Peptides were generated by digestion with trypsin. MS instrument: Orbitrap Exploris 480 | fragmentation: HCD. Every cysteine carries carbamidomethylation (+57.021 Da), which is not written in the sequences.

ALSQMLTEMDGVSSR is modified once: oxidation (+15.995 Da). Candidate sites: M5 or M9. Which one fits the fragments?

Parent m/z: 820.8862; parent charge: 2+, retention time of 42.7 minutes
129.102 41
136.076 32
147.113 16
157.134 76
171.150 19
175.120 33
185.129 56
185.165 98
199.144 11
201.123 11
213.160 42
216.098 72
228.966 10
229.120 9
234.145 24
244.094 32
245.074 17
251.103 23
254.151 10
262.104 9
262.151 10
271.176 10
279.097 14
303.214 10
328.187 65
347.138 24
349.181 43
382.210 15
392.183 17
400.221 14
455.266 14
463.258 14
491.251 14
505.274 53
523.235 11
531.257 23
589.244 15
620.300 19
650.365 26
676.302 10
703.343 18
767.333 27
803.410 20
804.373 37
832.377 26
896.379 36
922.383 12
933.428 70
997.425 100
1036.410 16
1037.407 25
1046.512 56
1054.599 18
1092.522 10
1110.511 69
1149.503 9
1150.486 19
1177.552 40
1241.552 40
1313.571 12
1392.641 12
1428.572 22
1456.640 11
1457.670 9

The modification lies on M9, hence ALSQMLTEM(+15.99)DGVSSR. Placement on M9 fits y8 at 896.379, y9 at 997.425 and y10 at 1110.511; placement on M5 does not.

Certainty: secure
Peak assignments: {"y1": 175.12, "y2": 262.15, "y3": 349.18, "y5": 505.27, "y6": 620.30, "y7": 767.33, "y8": 896.38, "y9": 997.43, "y10": 1110.51, "y11": 1241.55, "y13": 1456.64, "b2": 185.13, "b4": 400.22, "b5": 531.26, "y7-CH4SO": 703.34, "y8-CH4SO": 832.38, "y9-CH4SO": 933.43, "y10-CH4SO": 1046.51, "y11-CH4SO": 1177.55, "y12-H2O++": 676.30, "y13-CH4SO": 1392.64, "b3-H2O": 254.15, "b4-H2O": 382.21, "a2": 157.13, "internal SQM": 347.14}